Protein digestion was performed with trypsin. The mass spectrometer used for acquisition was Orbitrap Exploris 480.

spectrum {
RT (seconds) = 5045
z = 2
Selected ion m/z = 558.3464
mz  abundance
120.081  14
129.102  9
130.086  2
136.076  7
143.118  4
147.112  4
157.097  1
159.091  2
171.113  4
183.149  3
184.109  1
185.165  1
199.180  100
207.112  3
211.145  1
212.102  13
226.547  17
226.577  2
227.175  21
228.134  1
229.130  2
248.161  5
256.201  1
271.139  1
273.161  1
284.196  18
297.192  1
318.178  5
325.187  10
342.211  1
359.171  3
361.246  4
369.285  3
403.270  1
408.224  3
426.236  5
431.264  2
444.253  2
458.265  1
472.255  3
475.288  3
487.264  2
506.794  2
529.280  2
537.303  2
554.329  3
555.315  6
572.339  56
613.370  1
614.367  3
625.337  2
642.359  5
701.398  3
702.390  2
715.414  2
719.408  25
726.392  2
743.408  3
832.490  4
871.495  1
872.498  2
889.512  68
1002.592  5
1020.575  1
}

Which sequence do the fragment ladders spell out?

Neutral mass 1114.678 Da (precursor m/z 558.3464, 2+).

For the y series, read from the C-terminus and start from water plus a proton (19.018):
y1 147.112: +128.094 = K
y2 248.161: +101.049 = T
y3 361.246: +113.085 = L/I
y4 475.288: +114.042 = N
y5 572.339: +97.051 = P
y6 719.408: +147.069 = F
y7 832.490: +113.082 = L/I
y8 889.512: +57.022 = G
y9 1002.592: +113.080 = L/I
What is left from the last y ion to MH+: 113.09 = L/I

b series, reading in from the N-terminus, initial value a proton (1.007):
b2 227.175: +226.168 = maybe L/I + L/I
b3 284.196: +57.021 = G

The peptide in the match is LIGLFPNLTK, at 1114.675 Da by calculation. The ladders do not distinguish L from I.

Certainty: 0.99
Fragment assignments:
| m/z | ion |
|---|---|
| 120.08 | Imm-F |
| 129.10 | y(1)-H2O |
| 130.09 | y(1)-NH3 |
| 143.12 | IG-CO internal |
| 147.11 | y(1) |
| 171.11 | IG internal |
| 184.11 | PN-CO internal |
| 199.18 | a(2) |
| 212.10 | PN internal |
| 227.18 | b(2) |
| 228.13 | NL internal |
| 248.16 | y(2) |
| 256.20 | a(3) |
| 284.20 | b(3) |
| 318.18 | GLF internal |
| 325.19 | PNL internal |
| 359.17 | FPN internal |
| 361.25 | y(3) |
| 426.24 | PNLT internal |
| 431.26 | IGLF internal |
| 458.27 | y(4)-NH3 |
| 472.26 | LFPN internal |
| 475.29 | y(4) |
| 554.33 | y(5)-H2O |
| 555.32 | y(5)-NH3 |
| 572.34 | y(5) |
| 701.40 | y(6)-H2O |
| 719.41 | y(6) |
| 832.49 | y(7) |
| 871.50 | y(8)-H2O |
| 889.51 | y(8) |
| 1002.59 | y(9) |